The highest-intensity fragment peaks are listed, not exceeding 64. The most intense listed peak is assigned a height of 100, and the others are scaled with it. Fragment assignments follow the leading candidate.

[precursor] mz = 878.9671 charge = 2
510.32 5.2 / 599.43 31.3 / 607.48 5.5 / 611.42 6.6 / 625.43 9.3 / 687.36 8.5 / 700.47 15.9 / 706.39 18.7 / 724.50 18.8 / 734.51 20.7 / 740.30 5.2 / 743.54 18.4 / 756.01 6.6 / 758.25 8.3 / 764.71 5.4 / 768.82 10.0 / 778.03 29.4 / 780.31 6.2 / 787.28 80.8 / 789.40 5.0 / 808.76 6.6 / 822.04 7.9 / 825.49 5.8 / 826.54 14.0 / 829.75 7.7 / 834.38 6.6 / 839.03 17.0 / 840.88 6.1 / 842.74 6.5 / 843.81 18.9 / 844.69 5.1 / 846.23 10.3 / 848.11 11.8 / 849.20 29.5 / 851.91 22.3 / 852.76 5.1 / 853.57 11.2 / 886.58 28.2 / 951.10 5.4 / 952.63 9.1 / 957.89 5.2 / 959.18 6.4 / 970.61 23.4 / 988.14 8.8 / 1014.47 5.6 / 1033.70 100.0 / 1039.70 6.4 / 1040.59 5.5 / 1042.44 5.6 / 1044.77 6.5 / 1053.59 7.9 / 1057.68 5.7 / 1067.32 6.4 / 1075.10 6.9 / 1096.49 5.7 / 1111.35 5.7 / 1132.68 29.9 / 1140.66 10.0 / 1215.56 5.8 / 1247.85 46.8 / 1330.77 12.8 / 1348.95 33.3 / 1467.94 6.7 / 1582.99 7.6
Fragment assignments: 599.43 -> y5; 700.47 -> y6 +T; 886.58 -> y8 +VS; 1033.70 -> y9 +F; 1132.68 -> y10 +V; 1247.85 -> y11 +D; 1348.95 -> y12 +T; 743.54 -> y13^2+ +H; 787.28 -> y14^2+ +S; 843.81 -> y15^2+ +I; 510.32 -> b5; 625.43 -> b6 +D; 724.50 -> b7 +V; 970.61 -> b9 +FV; 1057.68 -> b10 +S; 1582.99 -> b15; 1330.77 -> y12-18; 778.03 -> y14-18^2+; 607.48 -> b6-18; 706.39 -> b7-18; 853.57 -> b8-18; 952.63 -> b9-18; 1039.70 -> b10-18; 1140.66 -> b11-18; 734.51 -> b14^2+ or y13-18^2+
Candidates, best first:
1) AISHTDVFVSTPVLDR, 0.99
Modified residues: none
Elemental formula: C78H125N21O25
Theoretical neutral mass: 1755.9155 Da
Error: +2.3 ppm
Share of listed intensity explained: 65%
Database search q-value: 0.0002

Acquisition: Organisms in this study: Mus musculus and Rattus norvegicus. Recorded for this sample: material: brain membrane fraction; treatment: affinity purification with anti-RTN4R; method: Orbitrap Elite, CID top10. Protease used: trypsin. Expect fragment mass errors of up to 0.5 m/z.